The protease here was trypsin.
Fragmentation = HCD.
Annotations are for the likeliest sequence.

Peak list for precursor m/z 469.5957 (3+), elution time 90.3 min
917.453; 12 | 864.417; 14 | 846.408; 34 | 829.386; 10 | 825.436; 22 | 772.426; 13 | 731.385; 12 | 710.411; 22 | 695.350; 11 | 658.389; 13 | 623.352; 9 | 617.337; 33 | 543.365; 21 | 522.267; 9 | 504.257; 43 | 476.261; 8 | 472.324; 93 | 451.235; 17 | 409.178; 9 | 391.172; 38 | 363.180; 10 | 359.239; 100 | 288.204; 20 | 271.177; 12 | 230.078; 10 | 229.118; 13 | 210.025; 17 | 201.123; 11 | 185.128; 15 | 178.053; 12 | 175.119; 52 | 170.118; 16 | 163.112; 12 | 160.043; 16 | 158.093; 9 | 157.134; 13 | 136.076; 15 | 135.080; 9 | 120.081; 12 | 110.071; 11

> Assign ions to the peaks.
y1 +R 175.119
y2 +I 288.204
y3 +A 359.239
y4 +L 472.324
y5 +A 543.365
y6 +D 658.389
y7 +N 772.426
b4 409.178
b5 +L 522.267
b8 +LND 864.417
y1-NH3 158.093
y2-NH3 271.177
b4-H2O 391.172
b5-H2O 504.257
b6-H2O 617.337
b7-H2O 731.385
b8-H2O 846.408
b9-H2O 917.453
internal AL-CO 157.134
internal AL 185.128
internal ND 230.078
immonium H 110.071

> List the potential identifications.
EAAHLLNDALAIR - near certain

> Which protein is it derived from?
Kinesin light chain 2 (KLC2, Q9H0B6), residues 258 to 270.